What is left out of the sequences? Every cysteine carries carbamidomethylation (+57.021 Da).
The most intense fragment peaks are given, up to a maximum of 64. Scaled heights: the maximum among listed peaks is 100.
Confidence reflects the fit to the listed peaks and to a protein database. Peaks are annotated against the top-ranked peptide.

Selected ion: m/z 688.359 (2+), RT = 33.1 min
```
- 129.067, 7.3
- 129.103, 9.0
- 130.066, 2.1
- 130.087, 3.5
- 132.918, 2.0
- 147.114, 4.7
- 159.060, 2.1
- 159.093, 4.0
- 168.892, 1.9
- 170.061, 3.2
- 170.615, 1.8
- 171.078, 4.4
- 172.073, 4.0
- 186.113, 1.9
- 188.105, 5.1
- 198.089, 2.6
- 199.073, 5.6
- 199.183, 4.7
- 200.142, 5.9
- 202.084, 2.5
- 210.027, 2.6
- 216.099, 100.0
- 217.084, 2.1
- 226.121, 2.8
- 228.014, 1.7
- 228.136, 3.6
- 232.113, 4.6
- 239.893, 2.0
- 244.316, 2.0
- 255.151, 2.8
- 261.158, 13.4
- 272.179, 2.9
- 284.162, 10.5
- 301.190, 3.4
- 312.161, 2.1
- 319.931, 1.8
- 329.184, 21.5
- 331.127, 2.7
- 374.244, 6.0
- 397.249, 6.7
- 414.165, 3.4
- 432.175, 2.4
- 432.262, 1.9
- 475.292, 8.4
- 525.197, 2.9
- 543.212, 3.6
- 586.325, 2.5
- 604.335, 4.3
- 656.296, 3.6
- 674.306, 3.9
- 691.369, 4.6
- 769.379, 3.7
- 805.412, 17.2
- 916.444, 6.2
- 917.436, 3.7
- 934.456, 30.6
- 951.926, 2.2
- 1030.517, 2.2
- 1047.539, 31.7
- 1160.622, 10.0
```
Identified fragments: y(1)-18 129.103 | y(1)-17 130.087 | y(1) 147.114 | a(2) 188.105 | b(2)-18 198.089 | b(2)-17 199.073 | NI-28 internal 200.142 | NS internal 202.084 | b(2) 216.099 | SE internal 217.084 | NI internal 228.136 | y(2) 261.158 | a(3) 301.190 | b(3)-17 312.161 | b(3) 329.184 | ENS internal 331.127 | y(3) 374.244 | NSET internal 432.175 | y(4) 475.292 | y(5)-18 586.325 | y(5) 604.335 | y(6) 691.369 | y(7) 805.412 | y(8)-18 916.444 | y(8)-17 917.436 | y(8) 934.456 | y(9)-17 1030.517 | y(9) 1047.539 | y(10) 1160.622
What it could be:
* TNILENSETINK [confident]
PTMs: none
Calculated monoisotopic mass: 1374.6991 Da
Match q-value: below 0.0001
Precursor neutral mass: 1374.703 Da
Residues whose order the peaks leave open: T1-N2

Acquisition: The origin of the sample is Trichoplusia ni. Digest: trypsin. Acquired on Orbitrap Exploris 480 with HCD.